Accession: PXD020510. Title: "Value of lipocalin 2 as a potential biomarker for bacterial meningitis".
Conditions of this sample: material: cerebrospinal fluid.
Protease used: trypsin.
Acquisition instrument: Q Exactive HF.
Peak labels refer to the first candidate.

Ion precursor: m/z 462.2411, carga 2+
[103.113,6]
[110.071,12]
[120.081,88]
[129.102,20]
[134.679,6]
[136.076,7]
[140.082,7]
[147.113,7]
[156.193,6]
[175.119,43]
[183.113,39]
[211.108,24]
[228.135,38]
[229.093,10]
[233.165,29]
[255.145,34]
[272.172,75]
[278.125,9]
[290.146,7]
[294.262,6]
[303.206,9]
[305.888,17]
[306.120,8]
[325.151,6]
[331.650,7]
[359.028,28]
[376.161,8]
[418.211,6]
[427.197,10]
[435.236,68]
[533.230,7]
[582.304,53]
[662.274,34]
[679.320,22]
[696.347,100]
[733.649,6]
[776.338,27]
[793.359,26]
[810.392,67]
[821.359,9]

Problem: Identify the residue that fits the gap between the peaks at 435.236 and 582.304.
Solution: The step is 147.068; phenylalanine (F) has residue mass 147.068 and matches it.

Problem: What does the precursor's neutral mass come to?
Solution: The value is 922.468 Da, the product of (m/z − 1.00728) and 2.

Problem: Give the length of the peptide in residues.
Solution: The peptide has 7 residues.

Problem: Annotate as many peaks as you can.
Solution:
- immonium F, 120.081
- immonium Y, 136.076
- y1, 175.119
- b2-NH3, 211.108
- b2, 228.135
- internal NN, 229.093
- y2-NH3, 255.145
- y2, 272.172
- b3-NH3, 325.151
- internal NNF, 376.161
- y3-NH3, 418.211
- y3, 435.236
- y4, 582.304
- y5-NH3, 679.320
- y5, 696.347
- y6-NH3, 793.359
- y6, 810.392

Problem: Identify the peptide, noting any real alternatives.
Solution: {"LNNFYPR": "very high"}